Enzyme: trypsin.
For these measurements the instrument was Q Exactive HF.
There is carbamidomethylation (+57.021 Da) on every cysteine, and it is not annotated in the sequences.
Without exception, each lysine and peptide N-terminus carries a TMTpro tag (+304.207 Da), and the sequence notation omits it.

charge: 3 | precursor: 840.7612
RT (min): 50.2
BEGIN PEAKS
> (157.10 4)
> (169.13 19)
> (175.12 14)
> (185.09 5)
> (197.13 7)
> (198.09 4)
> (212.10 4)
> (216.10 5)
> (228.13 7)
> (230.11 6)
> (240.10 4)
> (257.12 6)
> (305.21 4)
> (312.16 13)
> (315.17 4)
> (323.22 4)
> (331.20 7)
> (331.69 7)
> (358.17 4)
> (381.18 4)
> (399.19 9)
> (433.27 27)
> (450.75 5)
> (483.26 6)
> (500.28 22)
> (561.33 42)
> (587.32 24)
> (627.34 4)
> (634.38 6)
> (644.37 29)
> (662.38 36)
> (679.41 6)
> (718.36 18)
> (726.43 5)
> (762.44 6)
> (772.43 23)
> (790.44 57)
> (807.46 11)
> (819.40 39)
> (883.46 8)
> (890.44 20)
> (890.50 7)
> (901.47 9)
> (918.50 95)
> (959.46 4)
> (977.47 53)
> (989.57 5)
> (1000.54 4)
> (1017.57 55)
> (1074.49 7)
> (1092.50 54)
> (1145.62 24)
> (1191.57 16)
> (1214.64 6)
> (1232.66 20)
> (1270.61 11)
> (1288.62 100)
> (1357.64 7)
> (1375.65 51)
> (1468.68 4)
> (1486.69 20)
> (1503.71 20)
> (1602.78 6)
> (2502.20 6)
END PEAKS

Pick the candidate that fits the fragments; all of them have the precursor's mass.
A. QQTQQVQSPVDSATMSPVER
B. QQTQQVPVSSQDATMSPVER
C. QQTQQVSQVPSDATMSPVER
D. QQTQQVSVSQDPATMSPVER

A (QQTQQVQSPVDSATMSPVER). Tally of matched b and y ions: 21 for A, 14 for B, 17 for C and 14 for D.

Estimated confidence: almost certain, 99%
Identified fragments: 157.10: int(SP-CO), 169.13: int(PV-CO), 175.12: y1, 185.09: int(SP), 197.13: int(PV), 198.09: int(QS-H2O), 212.10: int(QT-H2O), 216.10: int(QS), 228.13: int(QV), 230.11: int(QT), 257.12: int(QQ), 305.21: intact tag, 312.16: int(PVD), 315.17: int(VQS), 358.17: int(QTQ), 399.19: int(SPVD), 433.27: b1, 483.26: y4-NH3, 500.28: y4, 561.33: b2, 587.32: y5, 634.38: a3, 644.37: b3-H2O, 662.38: b3, 718.36: y6, 762.44: a4, 772.43: b4-H2O, 790.44: b4, 819.40: y7, 890.44: y8, 890.50: a5, 901.47: b5-NH3, 918.50: b5, 959.46: y9-H2O, 977.47: y9, 989.57: a6, 1000.54: b6-NH3, 1017.57: b6, 1074.49: y10-H2O, 1092.50: y10, 1145.62: b7, 1191.57: y11, 1214.64: b8-H2O, 1232.66: b8, 1270.61: y12-H2O, 1288.62: y12, 1357.64: y13-H2O, 1375.65: y13, 1486.69: y14-NH3, 1503.71: y14, 1602.78: y15